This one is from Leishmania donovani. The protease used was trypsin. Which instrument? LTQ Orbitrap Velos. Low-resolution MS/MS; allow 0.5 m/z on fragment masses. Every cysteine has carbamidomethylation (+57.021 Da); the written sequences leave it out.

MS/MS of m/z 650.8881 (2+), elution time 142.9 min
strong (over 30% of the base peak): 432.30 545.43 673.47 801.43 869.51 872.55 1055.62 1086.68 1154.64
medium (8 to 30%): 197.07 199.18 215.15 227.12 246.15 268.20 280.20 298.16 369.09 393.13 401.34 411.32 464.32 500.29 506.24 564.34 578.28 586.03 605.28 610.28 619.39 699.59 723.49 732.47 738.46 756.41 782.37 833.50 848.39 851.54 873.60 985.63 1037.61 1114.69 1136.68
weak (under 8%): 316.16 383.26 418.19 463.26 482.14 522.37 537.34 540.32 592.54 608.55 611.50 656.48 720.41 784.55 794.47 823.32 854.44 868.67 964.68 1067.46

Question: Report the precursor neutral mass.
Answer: 1299.762 Da. Working: subtract the proton mass 1.00728 from the m/z, then multiply by 2.

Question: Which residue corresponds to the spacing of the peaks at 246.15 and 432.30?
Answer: The gap amounts to 186.15; the matching residue is tryptophan (W) at residue mass 186.08.

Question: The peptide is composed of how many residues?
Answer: Residue count: 11.

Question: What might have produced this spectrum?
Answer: LTTLAQQLWVK (near certain, 99%)

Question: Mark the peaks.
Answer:
y2	246.15
y3	432.30
y4	545.43
y5	673.47
y6	801.43
y7	872.55
y8	985.63
y9	1086.68
b2	215.15
b3	316.16
b5	500.29
b7	756.41
b8	869.51
b9	1055.62
b10	1154.64
y5-17	656.48
y6-17	784.55
y7-18	854.44
b2-18	197.07
b3-18	298.16
b4-18	411.32
b7-18	738.46
b8-18	851.54
b9-18	1037.61
b10-18	1136.68
a4 or y6^2	401.34
y7 13C	873.60

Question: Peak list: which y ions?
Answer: y2, y3, y4, y5, y6, y7, y8 and y9.

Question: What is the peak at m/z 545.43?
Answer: Peak at m/z 545.43, assigned y4: the last 4 residues (LWVK), charge 1+.

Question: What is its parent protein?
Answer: carboxypeptidase Taq (LdCL_140006700, A0A3Q8IBW2), residues 106 to 116 (shared; other genes: 5).

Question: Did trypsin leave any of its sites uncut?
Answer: Zero.